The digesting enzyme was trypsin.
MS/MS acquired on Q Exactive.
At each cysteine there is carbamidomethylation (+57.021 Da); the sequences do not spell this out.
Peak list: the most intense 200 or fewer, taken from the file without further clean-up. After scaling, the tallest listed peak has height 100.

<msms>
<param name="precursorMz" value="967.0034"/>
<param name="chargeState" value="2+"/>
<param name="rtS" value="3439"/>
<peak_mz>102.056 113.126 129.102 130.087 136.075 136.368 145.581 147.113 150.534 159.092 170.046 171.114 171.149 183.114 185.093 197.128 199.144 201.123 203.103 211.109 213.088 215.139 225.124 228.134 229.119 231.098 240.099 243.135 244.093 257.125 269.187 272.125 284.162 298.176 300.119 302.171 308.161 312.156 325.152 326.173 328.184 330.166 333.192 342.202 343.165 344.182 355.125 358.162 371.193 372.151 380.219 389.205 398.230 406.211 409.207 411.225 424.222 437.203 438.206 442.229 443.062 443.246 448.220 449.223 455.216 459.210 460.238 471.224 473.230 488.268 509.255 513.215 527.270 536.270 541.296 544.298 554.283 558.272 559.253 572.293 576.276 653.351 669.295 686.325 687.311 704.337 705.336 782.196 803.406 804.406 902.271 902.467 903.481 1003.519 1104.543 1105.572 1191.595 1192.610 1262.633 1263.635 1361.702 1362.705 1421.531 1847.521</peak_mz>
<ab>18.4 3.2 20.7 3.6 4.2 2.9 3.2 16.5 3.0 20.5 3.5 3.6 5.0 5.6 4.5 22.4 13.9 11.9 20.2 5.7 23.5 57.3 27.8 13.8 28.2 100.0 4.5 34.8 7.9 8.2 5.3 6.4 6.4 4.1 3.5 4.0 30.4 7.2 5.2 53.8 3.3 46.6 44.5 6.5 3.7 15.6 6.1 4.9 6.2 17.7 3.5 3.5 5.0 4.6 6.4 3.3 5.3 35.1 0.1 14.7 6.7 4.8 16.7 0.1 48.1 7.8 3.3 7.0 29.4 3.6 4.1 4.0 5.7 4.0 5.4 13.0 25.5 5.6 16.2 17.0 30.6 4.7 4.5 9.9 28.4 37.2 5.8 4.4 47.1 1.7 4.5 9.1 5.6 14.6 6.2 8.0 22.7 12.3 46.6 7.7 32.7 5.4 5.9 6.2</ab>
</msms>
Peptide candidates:
1. ELTEVVASTTVVQQDWK, probability 0.99
Modifications: none; Molecular formula: C85H137N21O30; Error: +4.3 ppm; Explained intensity: 78%; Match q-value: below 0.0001; Neutral mass: 1931.992 Da; Order not shown by the fragments: E1-L2, S8-T9
Explained peaks: a1 at 102.056; y1-H2O at 129.102; y1-NH3 at 130.087; y1 at 147.113; Imm-W at 159.092; int VA at 171.114; int VV-CO at 171.149; int TV-H2O at 183.114; int TT-H2O at 185.093; int VV at 199.144; int TV at 201.123; int TT at 203.103; int EV-H2O at 211.109; int TE-H2O at 213.088; a2 at 215.139; b2-H2O at 225.124; int VQ at 228.134; int EV at 229.119; int TE at 231.098; b2 at 243.135; int QD at 244.093; int QQ at 257.125; int TTV-H2O at 284.162; int TTV at 302.171; int TEV-H2O at 312.156; b3-H2O at 326.173; int EVV at 328.184; int TEV at 330.166; y2 at 333.192; b3 at 344.182; int QQD at 372.151; int STTV at 389.205; y3 at 448.220; y3 M+1 at 449.223; b4-H2O at 455.216; b4 at 473.230; a5 at 544.298; b5-H2O at 554.283; y4-H2O at 558.272; y4-NH3 at 559.253; b5 at 572.293; y4 at 576.276; b6-H2O at 653.351; y5-H2O at 686.325; y5-NH3 at 687.311; y5 at 704.337; y5 M+1 at 705.336; y6 at 803.406; y6 M+1 at 804.406; y7 at 902.467; y8 at 1003.519; y10 at 1191.595; y11 at 1262.633; y11 M+1 at 1263.635; y12 at 1361.702; y12 M+1 at 1362.705